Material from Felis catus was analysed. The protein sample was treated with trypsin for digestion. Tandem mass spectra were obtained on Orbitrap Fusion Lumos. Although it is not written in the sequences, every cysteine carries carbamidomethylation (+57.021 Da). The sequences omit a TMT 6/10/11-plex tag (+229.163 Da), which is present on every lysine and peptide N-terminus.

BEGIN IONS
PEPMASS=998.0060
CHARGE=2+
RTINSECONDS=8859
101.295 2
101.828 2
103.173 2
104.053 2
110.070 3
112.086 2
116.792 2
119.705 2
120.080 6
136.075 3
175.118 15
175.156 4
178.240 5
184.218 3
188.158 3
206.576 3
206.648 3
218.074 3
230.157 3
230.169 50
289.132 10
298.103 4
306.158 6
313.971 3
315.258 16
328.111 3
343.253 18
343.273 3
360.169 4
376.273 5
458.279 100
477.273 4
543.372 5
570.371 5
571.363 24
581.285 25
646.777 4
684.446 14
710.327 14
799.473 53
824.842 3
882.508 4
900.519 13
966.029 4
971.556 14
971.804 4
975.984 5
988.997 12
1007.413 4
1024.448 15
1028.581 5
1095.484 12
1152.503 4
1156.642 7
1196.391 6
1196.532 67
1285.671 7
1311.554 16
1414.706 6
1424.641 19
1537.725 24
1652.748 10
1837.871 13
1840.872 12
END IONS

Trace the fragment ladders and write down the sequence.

Charge 2+ and m/z 998.0060 put the neutral mass of the precursor at 1993.997 Da.

y series, reading in from the C-terminus, initial value water plus a proton (19.018):
y1 175.118: +156.100 = R
y2 306.158: +131.040 = M
y(n) 581.285: +275.127 = a gap that may be F + Q (this step gives no order)
y(n) 710.327: +129.042 = E
y(n) 1024.448: +314.121 = a gap that may be Q + W (this step gives no order)
y(n) 1095.484: +71.036 = A
y(n) 1196.532: +101.048 = T
y(n) 1311.554: +115.022 = D
y(n) 1424.641: +113.087 = L/I
y(n) 1537.725: +113.084 = L/I
y(n) 1652.748: +115.023 = D
Subtracting the last y ion from MH+: 342.26 = L/I with the terminal +229.16

b ions in order from the N-terminus, measured from a proton (1.007):
b1 343.253: +342.246 = L/I with the terminal +229.16
b2 458.279: +115.026 = D
b3 571.363: +113.084 = L/I
b4 684.446: +113.083 = L/I
b5 799.473: +115.027 = D
b6 900.519: +101.046 = T
b7 971.556: +71.037 = A
b8 1028.581: +57.025 = G
b9 1156.642: +128.061 = Q
b10 1285.671: +129.029 = E

Together the steps give LDLLDTAGQEE(275.127 Da)MR, with each open stretch written as its mass. I and L are not distinguished.

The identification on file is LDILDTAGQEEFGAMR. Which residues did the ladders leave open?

FGA accounts for the 275.127 gap (calc. 275.127).
Total: 1993.998 Da calculated, 1993.997 Da from the precursor.

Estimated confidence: 99%
Matched peaks: 104.05 is imm(M) | 112.09 is imm(R-NH3) | 120.08 is imm(F) | 175.12 is y(1) | 230.17 is tag ion | 289.13 is y(2)-NH3 | 306.16 is y(2) | 315.26 is a(1) | 343.25 is b(1) | 360.17 is y(3)-NH3 | 458.28 is b(2) | 543.37 is a(3) | 571.36 is b(3) | 581.29 is y(5) | 684.45 is b(4) | 710.33 is y(6) | 799.47 is b(5) | 882.51 is b(6)-H2O | 900.52 is b(6) | 971.56 is b(7) | 989.00 is precursor-H2O^2+ | 1007.41 is y(9)-NH3 | 1024.45 is y(9) | 1028.58 is b(8) | 1095.48 is y(10) | 1156.64 is b(9) | 1196.53 is y(11) | 1285.67 is b(10) | 1311.55 is y(12) | 1424.64 is y(13) | 1537.73 is y(14) | 1652.75 is y(15)